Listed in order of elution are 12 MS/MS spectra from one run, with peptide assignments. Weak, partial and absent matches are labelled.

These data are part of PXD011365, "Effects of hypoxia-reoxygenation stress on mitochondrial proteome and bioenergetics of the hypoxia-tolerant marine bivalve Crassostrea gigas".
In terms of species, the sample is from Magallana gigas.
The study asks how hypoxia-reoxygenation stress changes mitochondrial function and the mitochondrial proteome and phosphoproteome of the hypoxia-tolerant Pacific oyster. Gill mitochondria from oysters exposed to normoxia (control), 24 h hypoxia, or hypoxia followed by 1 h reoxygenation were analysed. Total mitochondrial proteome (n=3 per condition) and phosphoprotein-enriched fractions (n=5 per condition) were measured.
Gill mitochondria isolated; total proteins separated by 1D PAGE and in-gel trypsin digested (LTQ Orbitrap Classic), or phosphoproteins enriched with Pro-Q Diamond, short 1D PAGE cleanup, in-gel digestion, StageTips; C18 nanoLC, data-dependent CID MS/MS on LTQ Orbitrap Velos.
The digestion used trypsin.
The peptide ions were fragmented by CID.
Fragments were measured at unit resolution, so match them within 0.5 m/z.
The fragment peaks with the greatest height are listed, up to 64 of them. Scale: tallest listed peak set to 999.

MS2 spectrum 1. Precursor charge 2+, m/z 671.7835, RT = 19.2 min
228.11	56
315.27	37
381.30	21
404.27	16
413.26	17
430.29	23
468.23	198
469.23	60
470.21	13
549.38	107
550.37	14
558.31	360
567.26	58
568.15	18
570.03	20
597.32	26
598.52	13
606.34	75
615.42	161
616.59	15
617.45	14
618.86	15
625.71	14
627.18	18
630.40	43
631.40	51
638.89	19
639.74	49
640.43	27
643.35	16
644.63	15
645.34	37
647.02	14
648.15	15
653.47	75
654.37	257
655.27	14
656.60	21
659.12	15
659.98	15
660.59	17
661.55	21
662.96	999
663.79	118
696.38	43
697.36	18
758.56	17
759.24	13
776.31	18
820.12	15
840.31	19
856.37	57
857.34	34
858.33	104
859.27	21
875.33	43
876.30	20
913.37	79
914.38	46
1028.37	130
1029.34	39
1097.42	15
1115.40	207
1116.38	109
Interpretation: INSN(deam)GC(cam)EVSM(ox)SK
Certainty: almost certain
Annotated peaks:
b2 228.11
b3 315.27
y3 381.30
b4 430.29
y4 468.23
y10-H2O++ or y5-H2O 549.38
y10++ 558.31
y5 567.26
y5 13C 568.15
y11++ 615.42
p-H2O++ 662.96
y6 696.38
y6 13C 697.36
b7 776.31
y7 856.37
b8-NH3 858.33
b8-NH3 13C 859.27
b8 875.33
b8 13C 876.30
y8 913.37
y8 13C 914.38
y9 1028.37
y9 13C 1029.34
y10 1115.40
y10 13C 1116.38

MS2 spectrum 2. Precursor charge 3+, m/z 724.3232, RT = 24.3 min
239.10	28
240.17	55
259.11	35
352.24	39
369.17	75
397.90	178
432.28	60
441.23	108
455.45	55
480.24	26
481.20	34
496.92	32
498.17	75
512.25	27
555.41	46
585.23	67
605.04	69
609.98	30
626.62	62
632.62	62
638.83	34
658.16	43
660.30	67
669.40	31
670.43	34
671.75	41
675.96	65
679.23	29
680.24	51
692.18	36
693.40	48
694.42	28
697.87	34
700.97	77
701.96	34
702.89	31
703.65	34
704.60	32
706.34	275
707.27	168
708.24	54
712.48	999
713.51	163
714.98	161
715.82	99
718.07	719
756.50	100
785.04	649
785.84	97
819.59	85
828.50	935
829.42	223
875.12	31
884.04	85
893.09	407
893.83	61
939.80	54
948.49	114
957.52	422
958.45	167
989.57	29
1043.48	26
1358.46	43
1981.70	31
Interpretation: QQEESGSSEVAEDTSTSSRR isolated at M+1
Certainty: almost certain
Annotated peaks:
b2-H2O 239.10
b2-NH3 240.17
b3-NH3 369.17
y7++ or y11-H2O+++ 397.90
y8++ 455.45
b4-NH3 498.17
y10++ 555.41
b5-NH3 585.23
y11++ 605.04
y18+++ 638.83
y12-H2O++ 660.30
y12++ 669.40
y6 693.40
y6 13C 694.42
y13++ 712.48
p-H2O+++ 718.07
y14++ 756.50
y15++ 785.04
y16-H2O++ 819.59
y16++ 828.50
y17-H2O++ 884.04
y17++ 893.09
y18-H2O++ 948.49
y18++ 957.52
b19-H2O++ 989.57
b10-H2O 1043.48
b13-H2O 1358.46

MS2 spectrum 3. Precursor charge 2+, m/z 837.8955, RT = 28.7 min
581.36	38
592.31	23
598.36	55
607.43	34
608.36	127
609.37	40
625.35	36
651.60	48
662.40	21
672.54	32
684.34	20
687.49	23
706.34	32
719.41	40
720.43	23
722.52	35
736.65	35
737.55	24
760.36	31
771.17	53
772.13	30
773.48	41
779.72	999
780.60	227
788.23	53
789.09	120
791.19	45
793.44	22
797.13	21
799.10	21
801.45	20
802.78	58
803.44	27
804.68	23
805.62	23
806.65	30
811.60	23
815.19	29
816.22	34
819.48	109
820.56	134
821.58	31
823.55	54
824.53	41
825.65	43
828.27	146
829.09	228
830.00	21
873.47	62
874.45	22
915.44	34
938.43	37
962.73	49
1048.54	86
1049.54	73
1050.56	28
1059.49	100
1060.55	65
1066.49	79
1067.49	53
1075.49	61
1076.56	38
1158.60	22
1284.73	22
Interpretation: NSENAVSVHQPYNSK isolated at M+1
Certainty: almost certain
Annotated peaks:
b6-NH3 598.36
y5 608.36
y5 13C 609.37
b7-H2O 684.34
b8 801.45
p-H2O++ 828.27
y7 873.47
y7 13C 874.45
b9 938.43
b10-H2O 1048.54
y9 1059.49
y9 13C 1060.55
b10 1066.49
b10 13C 1067.49
y10 1158.60

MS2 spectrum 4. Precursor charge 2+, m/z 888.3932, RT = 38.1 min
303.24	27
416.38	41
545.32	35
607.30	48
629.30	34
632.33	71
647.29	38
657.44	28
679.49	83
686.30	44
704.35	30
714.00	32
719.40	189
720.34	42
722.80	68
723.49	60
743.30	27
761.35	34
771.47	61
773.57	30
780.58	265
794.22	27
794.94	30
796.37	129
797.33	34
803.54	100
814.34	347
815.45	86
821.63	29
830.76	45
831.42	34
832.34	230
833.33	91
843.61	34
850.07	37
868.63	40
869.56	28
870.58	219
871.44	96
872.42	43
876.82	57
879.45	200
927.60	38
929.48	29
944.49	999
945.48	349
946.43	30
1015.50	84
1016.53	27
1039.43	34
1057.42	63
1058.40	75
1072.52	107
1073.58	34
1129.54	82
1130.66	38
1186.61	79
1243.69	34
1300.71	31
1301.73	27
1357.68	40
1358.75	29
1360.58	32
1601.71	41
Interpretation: DTN(deam)SGGGGGGAPQSSELQR
Certainty: highly likely
Annotated peaks:
y2 303.24
y3 416.38
y4 545.32
b8-H2O 629.30
y5 632.33
b8 647.29
y15++ 679.49
b9-H2O 686.30
b9 704.35
y6 719.40
y6 13C 720.34
y16++ 722.80
b10-H2O 743.30
b10 761.35
y17++ 780.58
b11-H2O 814.34
b11-H2O 13C 815.45
b11 832.34
b11 13C 833.33
p-H2O++ 879.45
b12 929.48
y8 944.49
y8 13C 945.48
y9 1015.50
y9 13C 1016.53
b13-H2O 1039.43
b13 1057.42
y10 1072.52
y10 13C 1073.58
y11 1129.54
y11 13C 1130.66
y12 1186.61
y13 1243.69
y14 1300.71
y14 13C 1301.73
y15 1357.68
y15 13C 1358.75
b16 1360.58
b18 1601.71

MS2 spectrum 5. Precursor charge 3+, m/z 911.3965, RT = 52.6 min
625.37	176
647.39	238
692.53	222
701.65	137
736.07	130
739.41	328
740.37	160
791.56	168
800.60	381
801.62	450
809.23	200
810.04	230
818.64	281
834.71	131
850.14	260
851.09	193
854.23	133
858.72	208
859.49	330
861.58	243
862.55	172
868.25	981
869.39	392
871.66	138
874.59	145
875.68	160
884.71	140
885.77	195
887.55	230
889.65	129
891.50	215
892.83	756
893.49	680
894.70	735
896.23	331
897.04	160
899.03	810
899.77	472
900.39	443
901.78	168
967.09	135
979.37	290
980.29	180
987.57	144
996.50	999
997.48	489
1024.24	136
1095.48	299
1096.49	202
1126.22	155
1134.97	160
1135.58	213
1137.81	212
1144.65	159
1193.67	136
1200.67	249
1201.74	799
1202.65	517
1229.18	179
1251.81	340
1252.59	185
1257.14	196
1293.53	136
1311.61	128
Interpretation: EVVDSSEQDKNSTSEVQEN(deam)YEDAK isolated at M+1
Certainty: more likely than not
Runners-up: EVVDSSEQDKN(deam)STSEVQENYEDAK isolated at M+1, less likely
Annotated peaks (first sequence):
y5 625.37
b15++ 818.64
b16++ or y23+++ 868.25
y8-H2O 979.37
y8-H2O 13C 980.29
b18++ 996.50
b20++ 1135.58
y22++ 1251.81

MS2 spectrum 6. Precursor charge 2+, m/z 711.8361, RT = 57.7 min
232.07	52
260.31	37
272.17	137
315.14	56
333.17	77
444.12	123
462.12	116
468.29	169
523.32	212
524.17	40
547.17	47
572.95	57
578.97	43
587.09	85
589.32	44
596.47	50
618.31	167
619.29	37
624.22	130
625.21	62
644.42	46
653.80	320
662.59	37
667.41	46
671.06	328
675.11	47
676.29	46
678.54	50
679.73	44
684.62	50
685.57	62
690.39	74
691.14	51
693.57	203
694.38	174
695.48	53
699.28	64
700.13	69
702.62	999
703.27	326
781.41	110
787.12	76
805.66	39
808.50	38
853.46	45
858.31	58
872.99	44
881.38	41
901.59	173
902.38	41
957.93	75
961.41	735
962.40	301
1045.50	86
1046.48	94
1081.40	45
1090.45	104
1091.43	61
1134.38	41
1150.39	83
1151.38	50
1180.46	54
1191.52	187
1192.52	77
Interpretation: C(cam)ATEPTC(pam)SLELK
Certainty: about even
Annotated peaks:
b2 232.07
b3-H2O 315.14
b3 333.17
b4-H2O 444.12
b4 462.12
y5 589.32
p-H2O++ 702.62
y8 961.41
y8 13C 962.40
y9 1090.45
y9 13C 1091.43
y10 1191.52
y10 13C 1192.52

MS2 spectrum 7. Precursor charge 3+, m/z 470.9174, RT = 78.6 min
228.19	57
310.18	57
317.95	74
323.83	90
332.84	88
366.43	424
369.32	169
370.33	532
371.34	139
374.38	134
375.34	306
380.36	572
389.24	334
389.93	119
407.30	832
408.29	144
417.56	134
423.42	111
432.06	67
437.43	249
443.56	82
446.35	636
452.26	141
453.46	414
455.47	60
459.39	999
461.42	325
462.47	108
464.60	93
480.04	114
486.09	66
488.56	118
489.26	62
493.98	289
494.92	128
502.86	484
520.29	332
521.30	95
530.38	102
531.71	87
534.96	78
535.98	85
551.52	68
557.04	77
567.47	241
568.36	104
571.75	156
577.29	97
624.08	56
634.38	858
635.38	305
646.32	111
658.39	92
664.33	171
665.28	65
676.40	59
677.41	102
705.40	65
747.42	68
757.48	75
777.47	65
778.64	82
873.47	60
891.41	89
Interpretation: N(deam)GHIPGSLNIPYK
Certainty: highly likely
Annotated peaks:
y5++ 317.95
b7-H2O++ 323.83
b7++ 332.84
y6++ 374.38
b8-H2O++ 380.36
b8++ or y3-H2O 389.24
y3 407.30
y3 13C 408.29
b9-H2O++ or y8-H2O++ 437.43
b9++ or y8++ 446.35
b10-H2O++ 493.98
b10++ 502.86
y4 or b5 520.29
b6 577.29
y5 634.38
y5 13C 635.38
b7-H2O 646.32
b7 664.33
b7 13C 665.28
y6 747.42
b8 777.47
b9 891.41

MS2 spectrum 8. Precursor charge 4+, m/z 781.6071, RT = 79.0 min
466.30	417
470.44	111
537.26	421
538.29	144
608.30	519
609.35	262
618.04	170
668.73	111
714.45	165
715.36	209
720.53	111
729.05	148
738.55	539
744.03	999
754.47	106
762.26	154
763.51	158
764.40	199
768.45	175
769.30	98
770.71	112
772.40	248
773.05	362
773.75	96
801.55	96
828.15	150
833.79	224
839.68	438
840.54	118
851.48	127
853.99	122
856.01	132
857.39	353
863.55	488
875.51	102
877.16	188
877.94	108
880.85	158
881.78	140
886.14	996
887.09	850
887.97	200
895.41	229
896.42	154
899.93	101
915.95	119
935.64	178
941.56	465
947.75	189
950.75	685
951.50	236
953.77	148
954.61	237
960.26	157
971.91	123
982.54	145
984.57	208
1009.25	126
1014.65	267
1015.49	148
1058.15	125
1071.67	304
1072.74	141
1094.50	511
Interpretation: VFN(deam)GKEAAEMGVVNHSVEQNSDGDAAYQR
Certainty: more likely than not
Runners-up: VFNGKEAAEMGVVN(deam)HSVEQNSDGDAAYQR, less likely
These differ only in where the modification sits.
Annotated peaks (first sequence):
y3 466.30
y4 537.26
y4 13C 538.29
y5 608.30
y5 13C 609.35
b12++ 618.04
b21+++ 744.03
b24+++ 839.68
b17++ 886.14
y8 895.41
y8 13C 896.42
b18-H2O++ or b27+++ 941.56
b18++ 950.75
y9 982.54
b19++ or y19-H2O++ 1014.65
b20++ 1071.67

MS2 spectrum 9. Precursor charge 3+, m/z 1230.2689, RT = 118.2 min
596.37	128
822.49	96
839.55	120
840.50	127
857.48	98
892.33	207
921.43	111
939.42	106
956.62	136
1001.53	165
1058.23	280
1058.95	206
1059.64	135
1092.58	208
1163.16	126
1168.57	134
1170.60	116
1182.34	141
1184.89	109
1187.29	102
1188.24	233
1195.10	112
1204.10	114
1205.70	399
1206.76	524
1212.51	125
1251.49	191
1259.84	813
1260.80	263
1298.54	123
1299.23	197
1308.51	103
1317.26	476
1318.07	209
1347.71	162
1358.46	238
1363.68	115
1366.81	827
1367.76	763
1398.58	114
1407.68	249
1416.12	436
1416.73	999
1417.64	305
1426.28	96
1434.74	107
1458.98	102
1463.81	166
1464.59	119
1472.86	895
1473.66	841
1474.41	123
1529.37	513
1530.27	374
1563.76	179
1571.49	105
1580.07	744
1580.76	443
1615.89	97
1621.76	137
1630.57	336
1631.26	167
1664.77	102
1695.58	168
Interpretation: AGGNETTLLVVDSEADDYFKKNDISISSSSPNVSK isolated at M+1
Certainty: highly likely
Annotated peaks:
b9-NH3 or y23+++ 840.50
b9 857.48
y9 892.33
b10-NH3 939.42
b10 956.62
y19++ 1058.95
y11 1092.58
y32+++ 1168.57
b12 1170.60
b22++ 1184.89
y12 1205.70
y23++ 1259.84
b24++ 1298.54
y24++ 1317.26
y25++ 1366.81
b26++ 1398.58
y26++ 1416.12
y14 1434.74
y27++ 1472.86
y28++ or b29++ 1529.37
b30-H2O++ 1563.76
y29++ 1580.07
y30++ 1630.57

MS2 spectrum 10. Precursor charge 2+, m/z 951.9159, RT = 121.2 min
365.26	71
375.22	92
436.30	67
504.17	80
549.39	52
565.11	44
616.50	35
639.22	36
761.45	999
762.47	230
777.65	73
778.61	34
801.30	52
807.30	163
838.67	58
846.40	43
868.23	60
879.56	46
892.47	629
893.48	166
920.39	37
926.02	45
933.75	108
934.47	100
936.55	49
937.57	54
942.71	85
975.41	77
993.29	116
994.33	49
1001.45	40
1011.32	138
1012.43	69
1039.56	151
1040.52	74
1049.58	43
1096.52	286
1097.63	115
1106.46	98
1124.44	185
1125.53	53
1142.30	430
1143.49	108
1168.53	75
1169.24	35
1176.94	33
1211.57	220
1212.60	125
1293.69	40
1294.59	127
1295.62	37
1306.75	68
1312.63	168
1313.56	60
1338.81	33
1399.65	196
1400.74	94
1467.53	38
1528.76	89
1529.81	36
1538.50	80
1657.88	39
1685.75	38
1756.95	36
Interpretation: C(pam)AEESTDGFMPDLAFAK
Certainty: more likely than not
Annotated peaks:
y3 365.26
b3 375.22
y4 436.30
b4 504.17
y5 549.39
y7 761.45
y7 13C 762.47
b7 807.30
b8-H2O 846.40
y8 892.47
y8 13C 893.48
p-H2O++ 942.71
b9-H2O 993.29
b9-H2O 13C 994.33
b9 1011.32
b9 13C 1012.43
y9 1039.56
y9 13C 1040.52
y10 1096.52
y10 13C 1097.63
b10-H2O 1124.44
b10-H2O 13C 1125.53
b10 1142.30
b10 13C 1143.49
y11 1211.57
y11 13C 1212.60
y12-H2O 1294.59
y12 1312.63
y12 13C 1313.56
y13 1399.65
y13 13C 1400.74
b13 1467.53
y14 1528.76
y14 13C 1529.81
b14 1538.50
y15 1657.88
b15 1685.75

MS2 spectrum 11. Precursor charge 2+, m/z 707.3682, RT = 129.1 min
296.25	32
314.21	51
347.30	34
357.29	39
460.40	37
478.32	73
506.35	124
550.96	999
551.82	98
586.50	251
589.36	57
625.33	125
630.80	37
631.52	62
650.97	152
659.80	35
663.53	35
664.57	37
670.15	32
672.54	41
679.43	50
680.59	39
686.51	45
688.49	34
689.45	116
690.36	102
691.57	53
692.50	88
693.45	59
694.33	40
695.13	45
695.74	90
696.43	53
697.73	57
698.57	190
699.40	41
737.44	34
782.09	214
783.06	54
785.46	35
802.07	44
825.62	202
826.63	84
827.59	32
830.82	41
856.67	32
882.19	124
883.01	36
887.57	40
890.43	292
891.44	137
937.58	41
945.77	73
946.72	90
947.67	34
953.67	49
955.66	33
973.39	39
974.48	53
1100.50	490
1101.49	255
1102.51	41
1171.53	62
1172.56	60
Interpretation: Q(deam)LAPIWDELAEK
Certainty: almost certain
Annotated peaks:
b3-H2O 296.25
b3 314.21
y3 347.30
y4 460.40
b5-H2O 506.35
y9++ 550.96
y10++ 586.50
y5 589.36
b6-H2O 692.50
p-H2O++ 698.57
b7 825.62
b7 13C 826.63
y7 890.43
y7 13C 891.44
y9 1100.50
y9 13C 1101.49
y10 1171.53

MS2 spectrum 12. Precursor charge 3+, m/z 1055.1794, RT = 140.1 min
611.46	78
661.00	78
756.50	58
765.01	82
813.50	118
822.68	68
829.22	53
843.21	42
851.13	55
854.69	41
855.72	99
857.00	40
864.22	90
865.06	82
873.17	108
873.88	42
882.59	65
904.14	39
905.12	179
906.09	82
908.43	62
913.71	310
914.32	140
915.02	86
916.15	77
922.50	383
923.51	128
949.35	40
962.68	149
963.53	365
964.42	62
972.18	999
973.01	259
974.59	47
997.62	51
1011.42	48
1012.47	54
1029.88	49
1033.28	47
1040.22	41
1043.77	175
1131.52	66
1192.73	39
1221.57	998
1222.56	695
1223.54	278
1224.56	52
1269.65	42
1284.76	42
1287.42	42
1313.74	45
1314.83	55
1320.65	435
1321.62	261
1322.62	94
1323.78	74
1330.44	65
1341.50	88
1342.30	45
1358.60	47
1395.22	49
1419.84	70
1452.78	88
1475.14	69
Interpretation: not identified